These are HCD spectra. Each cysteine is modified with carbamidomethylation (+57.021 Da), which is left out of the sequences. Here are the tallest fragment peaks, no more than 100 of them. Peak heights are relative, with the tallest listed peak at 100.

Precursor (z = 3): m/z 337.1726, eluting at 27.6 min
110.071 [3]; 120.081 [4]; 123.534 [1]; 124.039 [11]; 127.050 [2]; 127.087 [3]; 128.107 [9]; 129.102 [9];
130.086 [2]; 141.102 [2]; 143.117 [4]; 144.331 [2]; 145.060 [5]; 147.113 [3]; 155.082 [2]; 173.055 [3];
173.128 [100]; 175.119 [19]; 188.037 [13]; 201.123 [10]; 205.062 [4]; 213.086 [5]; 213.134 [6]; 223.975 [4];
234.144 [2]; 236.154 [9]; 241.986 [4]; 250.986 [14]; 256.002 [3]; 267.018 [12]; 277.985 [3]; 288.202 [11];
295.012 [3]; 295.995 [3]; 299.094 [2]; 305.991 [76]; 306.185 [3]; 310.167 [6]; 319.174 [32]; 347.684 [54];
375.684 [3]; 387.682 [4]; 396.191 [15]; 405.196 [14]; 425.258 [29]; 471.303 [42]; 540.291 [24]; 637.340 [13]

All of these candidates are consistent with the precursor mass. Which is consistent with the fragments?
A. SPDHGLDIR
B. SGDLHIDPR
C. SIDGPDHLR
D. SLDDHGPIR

SIDGPDHLR, listed as C.

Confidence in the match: 99%
Fragment annotation: 173.128 = a2; 347.684 = y6++; 319.174 = y5++; 425.258 = y3; 540.291 = y4; 175.119 = y1; 396.191 = y7-H2O++; 405.196 = y7++; 637.340 = y5; 288.202 = y2; 201.123 = b2; 213.134 = y3++; 310.167 = y5-H2O++; 145.060 = DG-CO internal; 213.086 = PD internal; 173.055 = DG internal; 110.071 = immonium H; 127.087 = GP-CO internal; 155.082 = GP internal